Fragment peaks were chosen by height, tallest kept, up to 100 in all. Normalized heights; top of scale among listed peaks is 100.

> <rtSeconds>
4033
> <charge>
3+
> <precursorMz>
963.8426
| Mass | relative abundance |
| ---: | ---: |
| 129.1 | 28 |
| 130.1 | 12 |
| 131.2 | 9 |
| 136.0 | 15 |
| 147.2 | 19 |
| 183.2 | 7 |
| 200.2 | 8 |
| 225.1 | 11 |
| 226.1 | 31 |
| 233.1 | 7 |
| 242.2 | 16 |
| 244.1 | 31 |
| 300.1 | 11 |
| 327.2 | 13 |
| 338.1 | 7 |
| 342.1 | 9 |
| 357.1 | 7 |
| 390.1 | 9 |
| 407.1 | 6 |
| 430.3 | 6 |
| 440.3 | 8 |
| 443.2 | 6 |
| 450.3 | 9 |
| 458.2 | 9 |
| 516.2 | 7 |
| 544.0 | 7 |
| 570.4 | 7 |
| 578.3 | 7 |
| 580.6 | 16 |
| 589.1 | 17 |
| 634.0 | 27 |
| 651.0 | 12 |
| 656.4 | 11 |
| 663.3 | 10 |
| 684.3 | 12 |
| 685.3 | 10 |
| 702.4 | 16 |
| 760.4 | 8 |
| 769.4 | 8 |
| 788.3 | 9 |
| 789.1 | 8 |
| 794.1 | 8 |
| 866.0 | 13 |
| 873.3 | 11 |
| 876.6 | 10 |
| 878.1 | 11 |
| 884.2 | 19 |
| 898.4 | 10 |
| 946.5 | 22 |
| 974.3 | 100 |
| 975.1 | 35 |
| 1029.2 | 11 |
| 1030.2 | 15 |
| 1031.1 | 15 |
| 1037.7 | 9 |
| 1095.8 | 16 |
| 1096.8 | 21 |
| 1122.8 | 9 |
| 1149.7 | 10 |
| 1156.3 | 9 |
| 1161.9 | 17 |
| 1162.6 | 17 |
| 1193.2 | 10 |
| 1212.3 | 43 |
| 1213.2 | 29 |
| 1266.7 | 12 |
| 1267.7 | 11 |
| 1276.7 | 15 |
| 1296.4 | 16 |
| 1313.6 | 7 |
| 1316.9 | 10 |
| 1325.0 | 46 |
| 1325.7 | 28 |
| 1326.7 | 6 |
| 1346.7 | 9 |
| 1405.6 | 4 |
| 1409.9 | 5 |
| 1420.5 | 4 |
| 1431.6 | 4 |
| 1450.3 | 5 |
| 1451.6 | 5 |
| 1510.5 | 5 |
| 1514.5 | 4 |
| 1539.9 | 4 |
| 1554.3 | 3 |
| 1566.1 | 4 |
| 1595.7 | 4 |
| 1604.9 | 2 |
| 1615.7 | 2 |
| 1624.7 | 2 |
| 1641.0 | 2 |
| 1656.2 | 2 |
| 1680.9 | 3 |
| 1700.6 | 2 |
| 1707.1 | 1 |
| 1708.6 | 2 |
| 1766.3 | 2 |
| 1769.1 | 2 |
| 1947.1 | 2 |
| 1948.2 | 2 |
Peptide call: LQPQTMMIPPRTQTPPMGQTPQLGLK
Conf.: 99%
Runners-up: n/a
Formula: C126H213N35O36S3
Precursor error: -0.5 ppm
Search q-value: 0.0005
Precursor neutral mass: 2888.506 Da
Peak assignments: 974.3 y18²⁺, 1325.0 y24²⁺, 1212.3 y22²⁺, 129.1 y1-H2O, 634.0 y12²⁺, 147.2 y1, 1161.9 y21²⁺, 242.2 b2, 684.3 y13²⁺, 1266.7 y12, 225.1 b2-NH3, 1267.7 y12 isotope, 450.3 b4-NH3, 430.3 y4, 1947.1 y18, 1948.2 y18 isotope

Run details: Sampled organism(s): Xenopus laevis. Experimental condition: material: egg extract; extract: biotinylated H3.3 N-terminal tail peptide pull-down, streptavidin beads. Digestion: trypsin. Peptides were fragmented with HCD and the spectra were recorded on Orbitrap Fusion. Fragment m/z values are accurate only to about 0.5.